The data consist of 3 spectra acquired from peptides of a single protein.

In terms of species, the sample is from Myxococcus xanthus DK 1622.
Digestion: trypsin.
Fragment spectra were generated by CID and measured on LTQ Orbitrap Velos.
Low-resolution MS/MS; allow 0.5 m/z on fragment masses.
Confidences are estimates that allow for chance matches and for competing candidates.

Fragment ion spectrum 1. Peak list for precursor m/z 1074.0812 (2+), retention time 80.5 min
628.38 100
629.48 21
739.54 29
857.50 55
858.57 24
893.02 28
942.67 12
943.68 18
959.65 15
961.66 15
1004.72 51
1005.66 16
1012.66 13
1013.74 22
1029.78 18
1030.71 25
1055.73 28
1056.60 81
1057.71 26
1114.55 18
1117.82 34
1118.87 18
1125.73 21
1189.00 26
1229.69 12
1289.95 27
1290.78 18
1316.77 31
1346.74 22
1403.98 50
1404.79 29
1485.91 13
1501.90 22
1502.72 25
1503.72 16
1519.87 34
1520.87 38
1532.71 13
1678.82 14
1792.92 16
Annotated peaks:
y_6	628.38
y_8	857.50
y_9	1004.72
y_10	1117.82
y_11	1189.00
y_12	1289.95
y_13	1346.74
y_14	1403.98
y_16	1678.82
y_17	1792.92
b_9	959.65
b_10	1030.71
b_14	1519.87
y_7-NH3	739.54
b_9-NH3	942.67
b_10-H2O	1012.66
b_10-NH3	1013.74
b_11-H2O	1125.73
b_14-H2O	1501.90
y_6 isotope	629.48
y_9 isotope	1005.66
y_10 isotope	1118.87
y_14 isotope	1404.79
b_14 isotope	1520.87
Rank 1: LLQNFQGGTALFTQPSTPVK
Estimated probability: 0.99
Alternative assignments: -

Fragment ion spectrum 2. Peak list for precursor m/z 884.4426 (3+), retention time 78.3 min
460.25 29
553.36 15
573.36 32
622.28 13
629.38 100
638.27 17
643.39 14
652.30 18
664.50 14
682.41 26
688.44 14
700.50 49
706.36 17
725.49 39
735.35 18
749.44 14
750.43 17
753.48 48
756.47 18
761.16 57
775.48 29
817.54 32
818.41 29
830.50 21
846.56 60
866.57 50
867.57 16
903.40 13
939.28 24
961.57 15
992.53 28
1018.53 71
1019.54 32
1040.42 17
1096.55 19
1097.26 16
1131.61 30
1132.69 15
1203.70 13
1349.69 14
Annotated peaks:
y_4	460.25
y_5	573.36
y_6	688.44
y_7	775.48
y_8	846.56
y_9	961.57
y_10	1018.53
y_11	1131.61
y_13	1349.69
y_16++	830.50
y_18+++	638.27
b_5	643.39
b_8	992.53
b_10	1203.70
b_13++	761.16
b_14++	817.54
b_16++	903.40
b_17++	939.28
b_19++	1040.42
b_20++	1096.55
y_10 isotope	1019.54
y_11 isotope	1132.69
Rank 1: YTLQHPDHPNVFALGDASDLPTSR
Estimated probability: 0.90
Alternative assignments: -

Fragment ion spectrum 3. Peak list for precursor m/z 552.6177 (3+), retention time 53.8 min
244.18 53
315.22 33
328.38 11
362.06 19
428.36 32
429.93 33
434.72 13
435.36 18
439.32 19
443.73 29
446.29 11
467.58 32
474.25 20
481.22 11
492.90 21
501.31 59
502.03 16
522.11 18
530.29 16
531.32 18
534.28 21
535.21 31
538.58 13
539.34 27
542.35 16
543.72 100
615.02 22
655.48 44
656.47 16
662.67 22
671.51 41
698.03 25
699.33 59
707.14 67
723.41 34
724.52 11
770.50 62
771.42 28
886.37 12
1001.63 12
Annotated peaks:
y_2	244.18
y_3	315.22
y_4	428.36
y_6	655.48
y_6++	328.38
y_7	770.50
y_8++	467.58
b_7	723.41
b_8	886.37
b_8++	443.73
b_9	1001.63
b_9++	501.31
b_11++	615.02
b_12++	671.51
b_13++	707.14
y_5-NH3	539.34
b_8-H2O++	434.72
b_13-H2O++	698.03
y_6 isotope	656.47
b_7 isotope	724.52
y_7 isotope	771.42
Rank 1: TPHVSSNYDVQLAPK
Estimated probability: 0.99
Alternative assignments: -

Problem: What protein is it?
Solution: FAD/NAD(P)-binding domain-containing protein (MXAN_0181, Q1DFV9).

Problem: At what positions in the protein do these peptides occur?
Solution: TPHVSSNYDVQLAPK (165-179), LLQNFQGGTALFTQPSTPVK (183-202), YTLQHPDHPNVFALGDASDLPTSR (328-351).

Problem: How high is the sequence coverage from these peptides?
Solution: Sequence coverage: 59/443 residues, 13%.